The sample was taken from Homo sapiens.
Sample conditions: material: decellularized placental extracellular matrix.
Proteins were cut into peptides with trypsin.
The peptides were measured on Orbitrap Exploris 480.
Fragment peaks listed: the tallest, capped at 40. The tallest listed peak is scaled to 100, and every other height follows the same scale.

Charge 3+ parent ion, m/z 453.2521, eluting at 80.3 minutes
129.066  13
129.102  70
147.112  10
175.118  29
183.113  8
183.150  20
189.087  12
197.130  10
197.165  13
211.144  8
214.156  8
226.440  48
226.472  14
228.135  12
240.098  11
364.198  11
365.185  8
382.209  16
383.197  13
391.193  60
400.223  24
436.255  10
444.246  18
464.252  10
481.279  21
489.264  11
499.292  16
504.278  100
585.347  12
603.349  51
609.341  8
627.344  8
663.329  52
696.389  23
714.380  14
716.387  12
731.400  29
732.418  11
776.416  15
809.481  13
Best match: QLGTVQQVISER
Certainty: 99%
Alternative assignments: none close
PTMs: none
Chemical formula: C57H100N18O20
Calculated mass: 1356.7361 Da
Precursor mass error: -1.2 ppm
Explained intensity: 49%
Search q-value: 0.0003
Protein match: Collagen alpha-3(VI) chain (COL6A3, P12111)
Taxon: Homo sapiens
Residues the ladder does not order: Q1-T4, S10-E11
Fragment annotation: 175.118 (y1); 391.193 (y3); 504.278 (y4); 603.349 (y5); 731.400 (y6); 400.223 (b4); 499.292 (b5); 627.344 (b6); 585.347 (y5-H2O); 714.380 (y6-NH3); 382.209 (b4-H2O); 383.197 (b4-NH3); 481.279 (b5-H2O); 609.341 (b6-H2O); 214.156 (a2); 228.135 (internal VQ)